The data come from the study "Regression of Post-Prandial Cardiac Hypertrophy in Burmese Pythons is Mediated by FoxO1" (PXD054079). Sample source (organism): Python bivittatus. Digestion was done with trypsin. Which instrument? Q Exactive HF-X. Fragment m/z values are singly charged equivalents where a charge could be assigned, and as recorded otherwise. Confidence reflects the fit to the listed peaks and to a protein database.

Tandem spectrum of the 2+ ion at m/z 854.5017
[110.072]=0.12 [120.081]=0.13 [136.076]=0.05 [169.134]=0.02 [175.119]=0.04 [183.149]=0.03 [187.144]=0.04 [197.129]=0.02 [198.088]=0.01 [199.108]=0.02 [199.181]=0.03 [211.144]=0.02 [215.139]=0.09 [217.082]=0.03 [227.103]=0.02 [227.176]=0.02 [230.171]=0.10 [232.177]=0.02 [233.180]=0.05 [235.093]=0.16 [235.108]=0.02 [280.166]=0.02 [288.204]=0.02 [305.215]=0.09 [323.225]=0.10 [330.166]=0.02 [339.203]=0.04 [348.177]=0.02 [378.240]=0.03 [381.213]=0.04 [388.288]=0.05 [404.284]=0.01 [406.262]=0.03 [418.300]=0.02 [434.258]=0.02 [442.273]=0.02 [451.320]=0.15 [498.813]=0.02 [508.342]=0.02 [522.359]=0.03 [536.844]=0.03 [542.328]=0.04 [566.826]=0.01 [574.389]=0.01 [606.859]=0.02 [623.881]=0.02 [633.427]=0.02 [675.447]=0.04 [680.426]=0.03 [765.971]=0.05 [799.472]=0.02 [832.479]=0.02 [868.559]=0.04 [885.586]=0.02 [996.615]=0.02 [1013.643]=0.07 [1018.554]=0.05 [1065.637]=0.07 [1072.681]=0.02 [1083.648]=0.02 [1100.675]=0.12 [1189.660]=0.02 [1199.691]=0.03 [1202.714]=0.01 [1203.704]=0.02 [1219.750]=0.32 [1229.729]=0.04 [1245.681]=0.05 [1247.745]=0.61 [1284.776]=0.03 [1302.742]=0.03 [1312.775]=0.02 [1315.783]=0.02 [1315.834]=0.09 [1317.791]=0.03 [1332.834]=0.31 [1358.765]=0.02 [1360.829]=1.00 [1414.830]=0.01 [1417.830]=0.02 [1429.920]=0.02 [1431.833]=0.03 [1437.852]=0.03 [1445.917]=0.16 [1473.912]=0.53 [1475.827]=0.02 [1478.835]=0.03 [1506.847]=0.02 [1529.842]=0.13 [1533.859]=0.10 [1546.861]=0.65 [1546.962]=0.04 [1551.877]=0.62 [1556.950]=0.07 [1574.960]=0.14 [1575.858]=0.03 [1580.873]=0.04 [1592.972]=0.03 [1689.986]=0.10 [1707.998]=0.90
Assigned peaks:
- 235.093: y2 +TD
- 348.177: y3 +L
- 1189.660: y10
- 1302.742: y11 +L
- 406.262: b1 +(+304.21)-T
- 675.447: b3 +LR
- 885.586: b5 +PL
- 1013.643: b6 +Q
- 1100.675: b7 +S
- 1247.745: b8 +F
- 1360.829: b9 +L
- 1473.912: b10 +L
- 1574.960: b11 +T
- 217.082: y2-18
- 330.166: y3-18
- 868.559: b5-17
- 996.615: b6-17
- 498.813: b6-17(2+)
- 1083.648: b7-17
- 542.328: b7-17(2+)
- 1229.729: b8-18
- 1556.950: b11-18
- 1072.681: a7
- 1219.750: a8
- 1332.834: a9
- 1445.917: a10
- 1546.962: a11
- 1707.998: prec
- 339.203: int PLQ
- 120.081: immonium F
- 305.215: cleaved tag
ID: (+304.21)-TLRPLQSFLLTD
Confidence: confident, 99%
Modifications: a TMTpro tag on the N-terminus | Formula: C72[13C]7H131N17[15N]2O22 | Monoisotopic mass: 1706.9892 Da | Explained intensity: 57% | Bond coverage: 10 of 11 | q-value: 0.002 | From protein: Pentatricopeptide repeat-containing protein 2, mitochondrial (PTCD2, A0A9F3QV33) | Protein positions: 372-383 | Order not fixed by the main ion series: P4-L5